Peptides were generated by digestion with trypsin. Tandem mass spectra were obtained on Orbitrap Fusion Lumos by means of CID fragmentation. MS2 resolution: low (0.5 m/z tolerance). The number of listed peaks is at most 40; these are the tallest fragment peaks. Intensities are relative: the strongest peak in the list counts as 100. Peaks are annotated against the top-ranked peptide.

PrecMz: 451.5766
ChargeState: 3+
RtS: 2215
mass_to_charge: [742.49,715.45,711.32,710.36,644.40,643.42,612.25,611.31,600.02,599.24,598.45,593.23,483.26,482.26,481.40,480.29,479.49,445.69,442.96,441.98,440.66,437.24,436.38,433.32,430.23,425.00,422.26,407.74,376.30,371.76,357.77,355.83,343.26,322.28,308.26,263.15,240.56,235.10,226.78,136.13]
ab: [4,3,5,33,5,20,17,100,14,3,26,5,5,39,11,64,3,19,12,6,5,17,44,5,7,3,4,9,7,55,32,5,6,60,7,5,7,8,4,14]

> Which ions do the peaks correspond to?
482.26: y4, 611.31: y5, 710.36: y6, 355.83: y6 2+, 343.26: b1, 480.29: b2, 643.42: b3, 322.28: b3 2+, 742.49: b4, 371.76: b4 2+, 436.38: b5 2+, 593.23: y5-H2O, 445.69: prec-H2O 3+, 136.13: imm(Y), 481.40: b2 iso1, 483.26: y4 iso1, 612.25: y5 iso1, 644.40: b3 iso1, 711.32: y6 iso1

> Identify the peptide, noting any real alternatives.
[TMT6plex]-LHYVEGSYR (99%)